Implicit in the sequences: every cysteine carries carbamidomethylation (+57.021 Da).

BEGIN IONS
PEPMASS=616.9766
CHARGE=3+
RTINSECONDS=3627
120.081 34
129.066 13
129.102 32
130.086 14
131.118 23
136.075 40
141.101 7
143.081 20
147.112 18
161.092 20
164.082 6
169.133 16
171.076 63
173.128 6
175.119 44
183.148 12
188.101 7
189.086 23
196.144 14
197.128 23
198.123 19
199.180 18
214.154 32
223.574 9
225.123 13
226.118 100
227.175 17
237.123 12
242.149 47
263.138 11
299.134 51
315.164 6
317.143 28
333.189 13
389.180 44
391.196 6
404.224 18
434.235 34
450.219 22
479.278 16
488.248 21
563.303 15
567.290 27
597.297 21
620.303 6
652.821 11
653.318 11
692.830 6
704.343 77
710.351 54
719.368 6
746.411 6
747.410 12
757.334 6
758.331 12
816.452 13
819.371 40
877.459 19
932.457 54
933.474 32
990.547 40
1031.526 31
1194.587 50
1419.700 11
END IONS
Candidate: STQLPQYVLDHYTQR (very strong, 99%)
PTMs: none
Elemental formula: C82H125N23O26
Theoretical neutral mass: 1847.9166 Da
Precursor error: -4.7 ppm
Explained intensity: 61%
Backbone bonds with an ion: 11 of 14
From protein: ATP-dependent RNA helicase TDRD9 (Tdrd9, Q14BI7)
Residues: 164-178
Precursor neutral mass: 1847.908 Da
Fragment matches: 226.118 int PQ | 704.343 y5+ | 171.076 b2-H2O+ | 710.351 y11++ | 932.457 y7+ | 299.134 b3-H2O+ | 1194.587 y9+ | 242.149 int QL | 175.119 y1+ | 389.180 int PQY | 136.075 imm. Y | 819.371 y6+ | 214.154 int QL-CO | 1031.526 y8+ | 317.143 b3+ | 567.290 y4+ | 189.086 b2+ | 488.248 int PQYV | 161.092 a2+ | 198.123 int PQ-CO | 404.224 y3+ | 653.318 y10-NH3++ | 1419.700 y11+ | 263.138 int YV | 652.821 y10-H2O++ | 391.196 int QYV

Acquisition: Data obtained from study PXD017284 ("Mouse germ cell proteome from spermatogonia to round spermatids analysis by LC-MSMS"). Material from Mus musculus was analysed. Protease: trypsin. Note that the data were acquired on Q Exactive HF with HCD fragmentation.